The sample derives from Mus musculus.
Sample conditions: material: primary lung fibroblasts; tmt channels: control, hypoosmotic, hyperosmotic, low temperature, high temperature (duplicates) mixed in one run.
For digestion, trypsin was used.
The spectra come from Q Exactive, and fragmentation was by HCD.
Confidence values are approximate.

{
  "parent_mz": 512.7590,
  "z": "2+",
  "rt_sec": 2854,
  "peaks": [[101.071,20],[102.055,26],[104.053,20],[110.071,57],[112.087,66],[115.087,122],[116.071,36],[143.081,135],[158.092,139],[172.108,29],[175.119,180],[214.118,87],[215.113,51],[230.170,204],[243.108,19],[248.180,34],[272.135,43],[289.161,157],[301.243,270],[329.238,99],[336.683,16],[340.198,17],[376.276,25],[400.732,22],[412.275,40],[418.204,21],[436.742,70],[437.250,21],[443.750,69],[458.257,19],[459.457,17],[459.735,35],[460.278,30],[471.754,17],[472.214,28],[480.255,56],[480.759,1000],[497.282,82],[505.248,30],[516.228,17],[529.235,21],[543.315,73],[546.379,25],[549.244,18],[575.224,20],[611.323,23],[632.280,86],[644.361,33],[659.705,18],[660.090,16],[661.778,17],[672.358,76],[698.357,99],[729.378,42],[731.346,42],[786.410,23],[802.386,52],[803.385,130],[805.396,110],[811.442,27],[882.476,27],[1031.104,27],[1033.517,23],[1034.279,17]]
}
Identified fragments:
prec-CH4SO 2+	480.759
a1	301.243
whole tag	230.170
y1	175.119
y3	289.161
y1-NH3	158.092
b1	329.238
y6-CH4SO	632.280
b4-CH4SO	672.358
b3-CH4SO	543.315
Imm-R-NH3	112.087
y2-NH3	215.113
y3-NH3	272.135
b5-CH4SO	729.378
b2-CH4SO	412.275
Imm-E	102.055
y4	418.204
Imm-M	104.053
y5	549.244
Candidates: {"(+229.16)-VM(+15.99)MEGGR": "toss-up", "(+229.16)-VMM(+15.99)EGGR": "toss-up"}
The fragments leave the site open.
Organism: Mus musculus